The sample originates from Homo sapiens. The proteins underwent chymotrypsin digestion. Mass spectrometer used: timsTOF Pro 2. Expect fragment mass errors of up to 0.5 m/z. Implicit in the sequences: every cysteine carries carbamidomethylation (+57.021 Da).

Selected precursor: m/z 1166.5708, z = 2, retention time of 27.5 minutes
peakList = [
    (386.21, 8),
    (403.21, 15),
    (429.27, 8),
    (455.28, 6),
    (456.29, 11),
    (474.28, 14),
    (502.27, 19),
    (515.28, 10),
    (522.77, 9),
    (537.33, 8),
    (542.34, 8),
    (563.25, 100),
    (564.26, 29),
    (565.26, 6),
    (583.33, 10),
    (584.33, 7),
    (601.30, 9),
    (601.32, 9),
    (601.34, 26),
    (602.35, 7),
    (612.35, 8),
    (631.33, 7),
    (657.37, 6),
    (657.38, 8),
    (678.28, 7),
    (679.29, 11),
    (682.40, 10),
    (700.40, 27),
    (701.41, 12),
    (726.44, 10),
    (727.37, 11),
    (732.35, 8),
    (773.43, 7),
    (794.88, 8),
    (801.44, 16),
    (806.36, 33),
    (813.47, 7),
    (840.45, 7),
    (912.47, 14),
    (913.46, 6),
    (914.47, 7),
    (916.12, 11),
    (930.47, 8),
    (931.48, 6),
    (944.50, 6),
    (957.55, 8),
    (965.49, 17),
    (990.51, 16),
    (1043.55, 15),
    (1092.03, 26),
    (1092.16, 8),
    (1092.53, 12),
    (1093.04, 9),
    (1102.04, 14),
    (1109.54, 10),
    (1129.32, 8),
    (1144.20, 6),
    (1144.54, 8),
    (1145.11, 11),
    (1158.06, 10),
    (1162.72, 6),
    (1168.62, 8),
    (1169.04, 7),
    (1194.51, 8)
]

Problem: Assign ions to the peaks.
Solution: y6 at 563.25, y7 at 678.28, y8 at 806.36, y17 2+ at 916.12, y18 2+ at 965.49, b4 at 403.21, b5 at 502.27, b6 at 601.34, b7 at 700.40, b8 at 801.44, b9 at 930.47, b10 at 1043.55, b21 2+ at 1092.03, b6-H2O at 583.33, b7-H2O at 682.40, b9-H2O at 912.47, a5 at 474.28, a8 at 773.43, y6 isotope at 564.26, b6 isotope at 602.35, b7 isotope at 701.41

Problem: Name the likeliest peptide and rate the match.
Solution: TTAEVVVTEIPKEEKDPGMGAM
Posterior probability: 0.99